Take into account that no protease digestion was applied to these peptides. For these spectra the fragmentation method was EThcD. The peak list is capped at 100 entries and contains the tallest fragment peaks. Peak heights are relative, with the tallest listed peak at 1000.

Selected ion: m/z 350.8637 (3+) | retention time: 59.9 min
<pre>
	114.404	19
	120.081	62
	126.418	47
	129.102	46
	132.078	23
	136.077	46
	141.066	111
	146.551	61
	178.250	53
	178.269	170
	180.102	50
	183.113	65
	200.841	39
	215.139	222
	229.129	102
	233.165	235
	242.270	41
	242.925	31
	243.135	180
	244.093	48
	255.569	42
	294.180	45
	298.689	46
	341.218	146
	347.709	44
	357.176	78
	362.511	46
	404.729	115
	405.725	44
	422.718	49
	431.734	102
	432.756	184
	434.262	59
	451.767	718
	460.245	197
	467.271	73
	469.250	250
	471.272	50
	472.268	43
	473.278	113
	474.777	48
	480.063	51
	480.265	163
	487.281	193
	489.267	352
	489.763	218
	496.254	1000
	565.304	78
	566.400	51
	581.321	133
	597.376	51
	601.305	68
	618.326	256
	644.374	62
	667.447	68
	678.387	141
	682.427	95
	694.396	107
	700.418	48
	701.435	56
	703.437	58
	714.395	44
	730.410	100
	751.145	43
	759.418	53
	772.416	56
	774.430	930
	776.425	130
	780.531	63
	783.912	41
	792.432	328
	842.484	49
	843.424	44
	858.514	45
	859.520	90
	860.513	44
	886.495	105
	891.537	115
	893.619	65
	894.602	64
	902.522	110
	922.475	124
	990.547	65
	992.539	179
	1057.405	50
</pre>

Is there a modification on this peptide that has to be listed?
No, there is none to report.

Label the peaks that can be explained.
120.081: immonium F; 215.139: a2; 243.135: b2; 244.093: internal EN; 294.180: y2; 347.709: y5^2+; 357.176: b3; 404.729: y6^2+; 434.262: z3; 451.767: c7^2+; 460.245: y7-18^2+; 469.250: y7^2+; 487.281: c4; 565.304: z4; 581.321: y4; 601.305: b5; 618.326: c5; 678.387: z5; 694.396: y5; 774.430: c6; 792.432: z6; 902.522: c7; 922.475: z7+1

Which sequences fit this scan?
LENIMRKF
Estimated confidence: 0.99

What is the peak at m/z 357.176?
The m/z 357.176 peak is b3, meaning the first 3 residues (LEN), charge 1+.

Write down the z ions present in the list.
z3, z4, z5 and z6.